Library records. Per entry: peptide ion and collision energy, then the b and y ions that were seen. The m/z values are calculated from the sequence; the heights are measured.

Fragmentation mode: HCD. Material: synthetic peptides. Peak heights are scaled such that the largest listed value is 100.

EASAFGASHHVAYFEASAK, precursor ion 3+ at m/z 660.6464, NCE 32
147.1128 24 y1
201.0870 26 b2
218.1499 12 y2
288.1190 17 b3
305.1819 19 y3
359.1561 4 b4
376.2191 16 y4
505.2617 8 y5
561.7825 12 y10++
630.3120 14 y11++
652.3301 23 y6
673.8280 15 y12++
709.3466 14 y13++
737.8573 100 y14++
811.3915 83 y15++
815.3934 26 y7
846.9101 20 y16++
886.4305 34 y8
890.4261 43 y17++
925.9446 7 y18++
985.4989 24 y9
1122.5579 22 y10

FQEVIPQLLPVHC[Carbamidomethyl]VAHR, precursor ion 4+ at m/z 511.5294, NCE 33
175.1190 15 y1
276.1343 41 b2
312.1779 5 y2
321.6606 1 y5++
325.8362 4 y8+++
383.2150 11 y3
390.1901 56 y6++
405.1768 46 b3
439.7243 6 y7++
476.2627 34 y12+++
482.2834 12 y4
488.2507 100 y8++
504.2453 35 b4
544.7927 37 y9++
601.3348 19 y10++
617.3293 23 b5
642.3140 40 y5
665.3641 4 y11++
713.8904 13 y12++
714.3821 12 b6
779.3729 28 y6
842.4407 9 b7
878.4413 8 y7
955.5247 2 b8
975.4941 50 y8
1088.5782 5 y9

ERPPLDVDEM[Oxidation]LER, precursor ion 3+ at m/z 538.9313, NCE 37
175.1190 26 y1
192.1055 1 b3++
209.1264 1 y3++
240.6319 4 b4++
282.6441 1 y4++
286.1510 27 b2
304.1616 15 y2
347.1654 1 y5++
383.2037 28 b3
404.2216 1 b7++
404.6789 1 y6++
417.2456 27 y3
454.2131 1 y7++
461.7351 1 b8++
480.2565 1 b4
526.2563 1 b9++
564.2810 15 y4
593.3406 11 b5
616.7950 1 y10++
665.3214 1 y11++
693.3236 13 y5
708.3675 100 b6
807.4359 4 b7
808.3505 20 y6
907.4189 3 y7
922.4629 8 b8
1022.4459 2 y8
1051.5055 2 b9
1135.5299 1 y9
1198.5409 1 b10

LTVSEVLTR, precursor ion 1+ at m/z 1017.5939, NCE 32
175.1190 100 y1
215.1390 16 b2
276.1666 16 y2
314.2074 9 b3
389.2507 17 y3
401.2395 17 b4
488.3191 100 y4
530.2820 55 b5
617.3617 9 y5
629.3505 38 b6
704.3937 8 y6
742.4345 11 b7
803.4622 14 y7
843.4822 4 b8
904.5098 3 y8

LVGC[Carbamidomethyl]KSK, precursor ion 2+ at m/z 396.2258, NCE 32
147.1128 20 y1
213.1598 12 b2
234.1448 9 y2
339.6838 6 y6++
362.2398 13 y3
522.2704 6 y4
579.2919 100 y5
678.3604 36 y6

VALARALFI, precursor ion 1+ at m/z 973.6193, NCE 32
171.1128 18 b2
279.1703 10 y2
284.1969 43 b3
355.2340 30 b4
511.3351 100 b5
582.3722 27 b6
619.3926 10 y5
690.4297 11 y6
695.4563 26 b7
803.5138 8 y7
842.5247 57 b8